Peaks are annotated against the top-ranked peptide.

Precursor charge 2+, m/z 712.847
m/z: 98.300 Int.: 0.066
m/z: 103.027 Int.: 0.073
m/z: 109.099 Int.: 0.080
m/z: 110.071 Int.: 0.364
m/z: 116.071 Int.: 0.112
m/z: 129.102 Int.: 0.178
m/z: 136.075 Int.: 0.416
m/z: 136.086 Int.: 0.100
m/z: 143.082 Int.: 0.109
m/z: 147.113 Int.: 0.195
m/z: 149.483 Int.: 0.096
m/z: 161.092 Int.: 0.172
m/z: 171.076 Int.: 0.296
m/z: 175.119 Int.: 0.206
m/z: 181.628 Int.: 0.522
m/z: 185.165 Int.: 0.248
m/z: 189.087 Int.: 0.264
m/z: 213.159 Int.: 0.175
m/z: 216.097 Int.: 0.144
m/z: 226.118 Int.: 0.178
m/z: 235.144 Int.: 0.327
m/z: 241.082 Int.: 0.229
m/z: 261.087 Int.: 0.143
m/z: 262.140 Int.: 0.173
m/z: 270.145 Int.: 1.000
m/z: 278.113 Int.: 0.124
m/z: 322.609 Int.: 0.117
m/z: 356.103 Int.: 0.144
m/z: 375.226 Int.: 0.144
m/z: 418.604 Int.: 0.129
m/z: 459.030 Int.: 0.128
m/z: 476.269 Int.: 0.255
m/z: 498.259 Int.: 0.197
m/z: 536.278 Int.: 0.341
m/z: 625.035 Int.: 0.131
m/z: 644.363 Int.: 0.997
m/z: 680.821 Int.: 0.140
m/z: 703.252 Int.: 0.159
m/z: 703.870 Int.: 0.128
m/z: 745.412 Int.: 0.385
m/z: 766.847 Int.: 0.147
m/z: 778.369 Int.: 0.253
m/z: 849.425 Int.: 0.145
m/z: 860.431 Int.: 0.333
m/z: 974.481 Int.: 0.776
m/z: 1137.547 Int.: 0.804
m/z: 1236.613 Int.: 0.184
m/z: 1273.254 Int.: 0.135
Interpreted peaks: {"b3-H2O": 270.145, "y6": 644.363, "y10": 1137.547, "y9": 974.481, "imm. Y": 136.075, "y7": 745.412, "y8": 860.431, "b2-H2O": 171.076, "b2": 189.087, "y4": 476.269, "int(PATID)": 498.259, "y1": 147.113, "y11": 1236.613, "y1-H2O": 129.102, "y2": 262.140, "a2": 161.092, "y3": 375.226, "int(YN)": 278.113}
Ranked matches:
- STVYNDTPATIDK: 0.50
- STVYNDTPATLDK: 0.50
Observed mass: 1423.679 Da

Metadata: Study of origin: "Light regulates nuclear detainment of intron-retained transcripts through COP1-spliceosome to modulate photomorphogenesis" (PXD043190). Species of origin: Arabidopsis thaliana. The proteins were cleaved with trypsin. Fragmentation was carried out by HCD, with Orbitrap Fusion as the instrument.